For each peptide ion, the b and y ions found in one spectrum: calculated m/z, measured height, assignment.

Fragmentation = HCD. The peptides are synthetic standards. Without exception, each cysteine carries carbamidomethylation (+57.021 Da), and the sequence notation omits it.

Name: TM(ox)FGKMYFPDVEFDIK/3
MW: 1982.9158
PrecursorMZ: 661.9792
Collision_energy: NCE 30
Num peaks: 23
147.11 220 y1+
249.09 300 b2+
260.20 430 y2+
375.22 30 y3+
396.16 30 b3+
438.19 20 b7++
481.75 519 y8++
511.73 20 b8++
522.29 150 y4+
555.28 70 y9++
581.28 20 b5+
651.33 160 y5+
712.32 90 b6+
750.40 270 y6+
766.38 20 y12++
865.43 310 y7+
868.42 100 y14++
875.38 220 b7+
962.48 999 y8+
1022.45 150 b8+
1109.55 100 y9+
1272.61 70 y10+
1403.66 30 y11+

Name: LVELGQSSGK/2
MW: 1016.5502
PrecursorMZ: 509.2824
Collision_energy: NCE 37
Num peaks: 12
147.11 100 y1+
204.13 230 y2+
213.16 909 b2+
282.14 30 y6++
291.17 440 y3+
342.20 230 b3+
378.20 809 y4+
506.26 110 y5+
563.28 999 y6+
676.36 609 y7+
805.41 929 y8+
904.47 150 y9+

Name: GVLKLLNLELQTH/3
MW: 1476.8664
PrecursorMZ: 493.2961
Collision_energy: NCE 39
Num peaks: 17
156.08 999 y1+
157.10 190 b2+
249.64 20 y4++
257.12 749 y2+
270.18 180 b3+
385.18 110 y3+
398.28 40 b4+
498.27 220 y4+
511.36 130 b5+
624.44 80 b6+
627.31 80 y5+
738.49 80 b7+
740.39 20 y6+
851.57 10 b8+
854.44 20 y7+
967.52 10 y8+
1080.60 10 y9+

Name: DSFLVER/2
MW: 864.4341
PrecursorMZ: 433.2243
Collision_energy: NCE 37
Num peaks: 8
175.12 699 y1+
203.07 140 b2+
304.16 230 y2+
350.13 30 b3+
403.23 879 y3+
516.31 999 y4+
663.38 370 y5+
750.41 20 y6+

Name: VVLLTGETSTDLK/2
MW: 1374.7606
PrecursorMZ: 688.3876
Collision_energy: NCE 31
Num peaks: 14
147.11 250 y1+
199.14 909 b2+
260.20 160 y2+
312.23 619 b3+
375.22 60 y3+
425.31 50 b4+
526.36 20 b5+
563.30 80 y5+
664.35 170 y6+
793.39 80 y7+
850.42 539 y8+
951.46 999 y9+
1064.55 529 y10+
1177.63 480 y11+

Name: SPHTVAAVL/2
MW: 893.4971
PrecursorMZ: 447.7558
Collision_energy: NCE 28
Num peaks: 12
132.10 729 y1+
185.09 10 b2+
231.17 160 y2+
297.16 20 b6++
322.15 40 b3+
332.67 40 b7++
382.21 20 b8++
423.20 40 b4+
522.27 80 b5+
593.30 200 b6+
664.34 999 b7+
763.41 340 b8+

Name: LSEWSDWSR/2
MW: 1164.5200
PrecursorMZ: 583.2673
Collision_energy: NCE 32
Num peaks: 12
175.12 90 y1+
201.12 310 b2+
262.15 160 y2+
330.17 70 b3+
418.69 40 y6++
448.23 470 y3+
516.25 40 b4+
563.26 240 y4+
650.29 999 y5+
836.37 999 y6+
965.41 609 y7+
1052.44 729 y8+

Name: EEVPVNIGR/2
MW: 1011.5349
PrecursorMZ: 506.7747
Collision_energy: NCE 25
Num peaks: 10
232.14 60 y2+
259.09 370 b2+
328.20 819 y6++
345.22 30 y3+
358.16 90 b3+
377.73 120 y7++
459.27 110 y4+
558.34 50 y5+
655.39 999 y6+
754.46 100 y7+

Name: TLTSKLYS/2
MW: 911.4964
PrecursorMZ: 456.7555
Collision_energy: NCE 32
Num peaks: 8
106.05 50 y1+
215.14 999 b2+
269.11 30 y2+
316.19 10 b3+
510.29 60 y4+
597.32 70 y5+
644.40 30 b6+
698.37 180 y6+

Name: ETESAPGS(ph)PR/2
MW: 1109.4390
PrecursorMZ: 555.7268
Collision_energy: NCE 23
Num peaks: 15
231.10 50 b2+
272.17 70 y2+
297.13 60 y5++
332.64 10 y6++
360.14 40 b3+
439.17 10 y3+
440.68 30 y8++
447.17 30 b4+
491.21 20 y9++
496.19 30 y4+
518.21 90 b5+
593.24 999 y5+
664.28 110 y6+
751.31 160 y7+
880.36 80 y8+

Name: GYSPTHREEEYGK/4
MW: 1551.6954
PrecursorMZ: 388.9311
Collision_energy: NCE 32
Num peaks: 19
147.11 220 y1+
204.13 370 y2+
221.09 120 b2+
349.83 30 y8+++
367.20 240 y3+
383.52 80 y9+++
415.87 480 y10+++
444.88 210 y11+++
455.72 110 y7++
496.24 40 y4+
524.25 659 y8++
574.77 999 y9++
593.76 40 b10++
623.30 310 y10++
625.28 30 y5+
666.81 60 y11++
754.33 50 y6+
910.43 50 y7+
1047.49 30 y8+

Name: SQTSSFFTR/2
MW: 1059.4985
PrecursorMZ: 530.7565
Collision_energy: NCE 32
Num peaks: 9
175.12 100 y1+
216.10 519 b2+
276.17 60 y2+
317.15 70 b3+
423.24 160 y3+
570.30 190 y4+
657.34 220 y5+
744.37 390 y6+
845.42 999 y7+

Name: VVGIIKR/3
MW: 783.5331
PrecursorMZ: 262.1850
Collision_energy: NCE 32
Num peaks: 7
175.12 999 y1+
265.19 70 y4++
293.71 80 y5++
303.21 370 y2+
416.30 759 y3+
529.38 100 y4+
586.40 539 y5+

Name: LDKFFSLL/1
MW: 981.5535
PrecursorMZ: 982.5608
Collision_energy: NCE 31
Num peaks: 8
229.12 40 b2+
245.19 30 y2+
357.21 340 b3+
504.28 999 b4+
651.35 420 b5+
738.38 280 b6+
754.45 160 y6+
851.47 310 b7+